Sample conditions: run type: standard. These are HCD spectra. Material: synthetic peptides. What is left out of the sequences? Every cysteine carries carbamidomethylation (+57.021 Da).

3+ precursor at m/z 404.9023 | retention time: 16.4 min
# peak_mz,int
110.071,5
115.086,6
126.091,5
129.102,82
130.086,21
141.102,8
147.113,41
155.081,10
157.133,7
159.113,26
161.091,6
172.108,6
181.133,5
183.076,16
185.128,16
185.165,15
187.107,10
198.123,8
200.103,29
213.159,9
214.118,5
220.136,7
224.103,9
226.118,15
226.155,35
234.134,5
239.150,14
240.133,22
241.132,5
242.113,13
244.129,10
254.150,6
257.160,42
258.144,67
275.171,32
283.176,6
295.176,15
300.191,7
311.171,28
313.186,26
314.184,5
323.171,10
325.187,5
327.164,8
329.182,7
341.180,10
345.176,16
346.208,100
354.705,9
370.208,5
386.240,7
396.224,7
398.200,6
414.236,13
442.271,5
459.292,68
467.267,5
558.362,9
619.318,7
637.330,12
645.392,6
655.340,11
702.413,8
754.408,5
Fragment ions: 147.113 (y1+), 275.171 (y2+), 346.208 (y3+), 459.292 (y4+), 558.362 (y5+), 645.392 (y6+), 702.413 (y7+), 226.155 (b2+), 313.186 (b3+), 414.236 (b4+), 655.340 (b7+), 754.408 (b8+), 129.102 (y1-H2O+), 130.086 (y1-NH3+), 257.160 (y2-H2O+), 258.144 (y2-NH3+), 329.182 (y3-NH3+), 295.176 (b3-H2O+), 396.224 (b4-H2O+), 637.330 (b7-H2O+), 386.240 (a4+), 155.081 (internal PG), 157.133 (internal IA-CO), 159.113 (internal SV-CO), 172.108 (internal AQ-CO), 185.128 (internal IA), 185.165 (internal VI-CO), 187.107 (internal SV), 200.103 (internal AQ), 213.159 (internal VI), 224.103 (internal PGS-H2O), 226.118 (internal GSV-H2O), 242.113 (internal PGS), 244.129 (internal GSV), 300.191 (internal SVI), 341.180 (internal PGSV)
Assignment: PKSTPGSVIAQK - 0.99
Modified residues: none; Elemental formula: C53H93N15O17; Mass error: -1.9 ppm; Bonds covered: 10 of 11; Order not fixed by the main ion series: P1-K2